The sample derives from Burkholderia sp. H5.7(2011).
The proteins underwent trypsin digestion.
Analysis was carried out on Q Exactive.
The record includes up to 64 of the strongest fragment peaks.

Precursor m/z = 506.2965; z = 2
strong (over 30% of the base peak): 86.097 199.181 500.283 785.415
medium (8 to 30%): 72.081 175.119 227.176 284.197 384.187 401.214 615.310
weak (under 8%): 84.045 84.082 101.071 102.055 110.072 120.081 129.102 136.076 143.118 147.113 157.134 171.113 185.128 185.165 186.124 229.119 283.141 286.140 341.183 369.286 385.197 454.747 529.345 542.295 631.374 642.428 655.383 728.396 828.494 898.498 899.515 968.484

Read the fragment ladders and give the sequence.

The precursor appears at m/z 506.2965 with charge 2+; its neutral mass is 1010.578 Da.

The y series goes from the C-terminus, and its starting value is water plus a proton (19.018):
y1 175.119: +156.101 = R
y3 401.214: +226.095 = a gap that may be E + P (this step gives no order)
y4 500.283: +99.069 = V
y5 615.310: +115.027 = D
y6 728.396: +113.086 = L/I
y7 785.415: +57.019 = G
y8 898.498: +113.083 = L/I
The gap from the last y ion to the whole peptide (MH+) is 113.09, which corresponds to L/I

b fragments, read from the N-terminus, starting with one proton (1.007):
b2 227.176: +226.169 = a gap consistent with L/I + L/I
b3 284.197: +57.021 = G

Combined: LLGLDV[226.095]R. These steps give only the mass of each gap. Each L may be isoleucine.

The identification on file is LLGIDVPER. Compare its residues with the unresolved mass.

226.095 Da is PE, whose residues add up to 226.095.
Peptide mass: 1010.576 Da (calculated).

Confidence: very high
Fragment matches:
175.119 → y1
401.214 → y3
500.283 → y4
615.310 → y5
728.396 → y6
785.415 → y7
898.498 → y8
227.176 → b2
284.197 → b3
384.187 → y3-NH3
199.181 → a2
143.118 → int(LG-CO)
171.113 → int(LG)
229.119 → int(ID)
286.140 → int(GID)
72.081 → Imm-V
84.045 → Imm-E-H2O
86.097 → Imm-L/I
102.055 → Imm-E